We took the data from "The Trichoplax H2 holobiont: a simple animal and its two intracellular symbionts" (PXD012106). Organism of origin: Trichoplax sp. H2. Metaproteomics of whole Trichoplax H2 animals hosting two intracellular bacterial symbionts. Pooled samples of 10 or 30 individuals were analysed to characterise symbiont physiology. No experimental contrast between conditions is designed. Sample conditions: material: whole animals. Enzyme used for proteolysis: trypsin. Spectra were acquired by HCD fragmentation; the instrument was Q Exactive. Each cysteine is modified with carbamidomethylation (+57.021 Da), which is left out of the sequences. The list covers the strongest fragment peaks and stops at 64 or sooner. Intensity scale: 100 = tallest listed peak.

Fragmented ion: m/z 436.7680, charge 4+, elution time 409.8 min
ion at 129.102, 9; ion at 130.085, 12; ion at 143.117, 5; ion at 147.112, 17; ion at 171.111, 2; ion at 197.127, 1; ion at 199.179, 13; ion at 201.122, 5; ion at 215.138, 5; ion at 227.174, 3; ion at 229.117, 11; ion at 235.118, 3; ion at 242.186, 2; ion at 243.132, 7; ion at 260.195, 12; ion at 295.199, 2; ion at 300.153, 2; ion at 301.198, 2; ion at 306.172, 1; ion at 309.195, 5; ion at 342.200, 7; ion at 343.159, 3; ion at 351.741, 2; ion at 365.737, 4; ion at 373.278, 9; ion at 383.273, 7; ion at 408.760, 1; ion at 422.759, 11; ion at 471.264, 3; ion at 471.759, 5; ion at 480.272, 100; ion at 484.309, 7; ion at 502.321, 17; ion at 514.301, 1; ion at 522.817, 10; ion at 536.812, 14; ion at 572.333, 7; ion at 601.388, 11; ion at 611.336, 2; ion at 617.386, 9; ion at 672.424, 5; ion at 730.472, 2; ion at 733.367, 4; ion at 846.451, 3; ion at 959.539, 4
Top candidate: IIRPHLNDLAVELIK, 99%
PTMs: none | Chemical formula: C80H138N22O21 | Theoretical neutral mass: 1743.0407 Da | Mass error: +1.3 ppm | Matched intensity: 93% | Bond coverage: 12 of 14 | Source protein: TOG domain-containing protein (TRIADDRAFT_51271, B3RI53) | Position in protein: 244-258 | Observed mass: 1743.043 Da | Residues whose order the peaks leave open: P4-H5
Annotated peaks: y1-H2O = 129.102; y1-NH3 = 130.085; AV-CO internal = 143.117; y1 = 147.112; AV internal = 171.111; a2 = 199.179; DL-CO internal = 201.122; EL-CO internal = 215.138; b2 = 227.174; DL internal = 229.117; PH internal = 235.118; y2-H2O = 242.186; EL internal = 243.132; y2 = 260.195; DLA internal = 300.153; y5(2+) = 301.198; b5(2+) = 309.195; VEL internal = 342.200; LND internal = 343.159; b6(2+) = 365.737; y3 = 373.278; b3 = 383.273; b7(2+) = 422.759; b8-H2O(2+) = 471.264; b8-NH3(2+) = 471.759; b8(2+) = 480.272; y4-H2O = 484.309; y4 = 502.321; b9(2+) = 536.812; b10(2+) = 572.333; y5 = 601.388; b5 = 617.386; y6 = 672.424; b6 = 730.472; b8 = 959.539